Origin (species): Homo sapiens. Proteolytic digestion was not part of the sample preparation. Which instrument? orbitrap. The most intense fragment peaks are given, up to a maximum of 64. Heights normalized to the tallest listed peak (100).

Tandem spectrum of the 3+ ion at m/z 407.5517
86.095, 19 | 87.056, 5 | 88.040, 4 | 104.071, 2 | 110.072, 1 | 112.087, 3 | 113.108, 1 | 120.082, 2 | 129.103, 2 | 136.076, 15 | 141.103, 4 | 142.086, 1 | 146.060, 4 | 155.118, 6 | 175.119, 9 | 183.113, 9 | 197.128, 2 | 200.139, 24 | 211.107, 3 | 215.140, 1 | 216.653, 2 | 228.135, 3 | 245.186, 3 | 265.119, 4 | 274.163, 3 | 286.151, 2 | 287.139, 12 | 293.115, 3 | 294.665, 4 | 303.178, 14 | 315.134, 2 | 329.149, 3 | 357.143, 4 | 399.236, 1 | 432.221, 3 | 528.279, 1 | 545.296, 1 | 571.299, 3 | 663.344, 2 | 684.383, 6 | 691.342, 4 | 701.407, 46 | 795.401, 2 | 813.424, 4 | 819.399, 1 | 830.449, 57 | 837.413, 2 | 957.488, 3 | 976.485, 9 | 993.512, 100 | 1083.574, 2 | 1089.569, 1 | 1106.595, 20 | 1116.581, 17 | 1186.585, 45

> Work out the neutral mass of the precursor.
Result 1219.633 Da; calc: (m/z − 1.00728) × 3.

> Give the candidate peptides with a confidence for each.
NLYEIREQR - confident

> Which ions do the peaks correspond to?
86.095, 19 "immonium L/I" | 87.056, 5 "a1" | 88.040, 4 "?" | 104.071, 2 "?" | 110.072, 1 "?" | 112.087, 3 "immonium R-NH3" | 113.108, 1 "?" | 120.082, 2 "?" | 129.103, 2 "?" | 136.076, 15 "immonium Y" | 141.103, 4 "?" | 142.086, 1 "?" | 146.060, 4 "?" | 155.118, 6 "?" | 175.119, 9 "y1" | 183.113, 9 "?" | 197.128, 2 "?" | 200.139, 24 "a2" | 211.107, 3 "b2-NH3" | 215.140, 1 "?" | 216.653, 2 "?" | 228.135, 3 "b2" | 245.186, 3 "?" | 265.119, 4 "internal YE-CO" | 274.163, 3 "?" | 286.151, 2 "y2-NH3" | 287.139, 12 "?" | 293.115, 3 "internal YE" | 294.665, 4 "y4(2+)" | 303.178, 14 "y2" | 315.134, 2 "?" | 329.149, 3 "?" | 357.143, 4 "?" | 399.236, 1 "internal EIR" | 432.221, 3 "y3" | 528.279, 1 "internal EIRE" | 545.296, 1 "?" | 571.299, 3 "y4-NH3" | 663.344, 2 "?" | 684.383, 6 "y5-NH3" | 691.342, 4 "?" | 701.407, 46 "y5" | 795.401, 2 "?" | 813.424, 4 "y6-NH3" | 819.399, 1 "?" | 830.449, 57 "y6" | 837.413, 2 "?" | 957.488, 3 "?" | 976.485, 9 "y7-NH3" | 993.512, 100 "y7" | 1083.574, 2 "?" | 1089.569, 1 "y8-NH3" | 1106.595, 20 "y8" | 1116.581, 17 "?" | 1186.585, 45 "?"

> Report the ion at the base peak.
m/z 993.512 corresponds to y7, i.e. the last 7 residues (YEIREQR), charge 1+.